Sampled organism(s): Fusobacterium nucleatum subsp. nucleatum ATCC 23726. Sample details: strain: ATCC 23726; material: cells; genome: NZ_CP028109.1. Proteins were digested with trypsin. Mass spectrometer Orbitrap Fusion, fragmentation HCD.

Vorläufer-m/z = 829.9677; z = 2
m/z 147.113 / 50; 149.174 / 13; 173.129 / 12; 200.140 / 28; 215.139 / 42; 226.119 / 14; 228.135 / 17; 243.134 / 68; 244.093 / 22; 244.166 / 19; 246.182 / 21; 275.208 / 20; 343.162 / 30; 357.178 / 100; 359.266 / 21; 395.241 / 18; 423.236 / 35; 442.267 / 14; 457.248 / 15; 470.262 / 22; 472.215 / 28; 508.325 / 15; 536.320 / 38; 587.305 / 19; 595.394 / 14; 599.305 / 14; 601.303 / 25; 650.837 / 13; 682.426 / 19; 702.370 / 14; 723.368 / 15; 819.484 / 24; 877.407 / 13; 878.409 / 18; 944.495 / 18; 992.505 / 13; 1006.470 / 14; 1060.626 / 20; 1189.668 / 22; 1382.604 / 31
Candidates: {"IENIEIQHSHVLVK": "near certain, 99%"}
Chemical formula: C74H123N21O22
Explained intensity: 57%
Cleavages seen: 11 of 13
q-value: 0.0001
From protein: DAK2 domain fusion protein YloV (degV, D5REZ9)
Location: 304-317
Organism: Fusobacterium nucleatum
Measured neutral mass: 1657.921 Da
Order not fixed by the main ion series: I1-E2, I6-Q7
Identified fragments:
  147.113 y1
  200.140 int(NI-CO)
  215.139 a2
  228.135 int(NI)
  243.134 b2
  244.093 int(EN)
  246.182 y2
  357.178 b3
  359.266 y3
  442.267 a4
  470.262 b4
  595.394 y5
  599.305 b5
  601.303 b10 2+
  650.837 b11 2+
  682.426 y6
  819.484 y7
  1060.626 y9
  1189.668 y10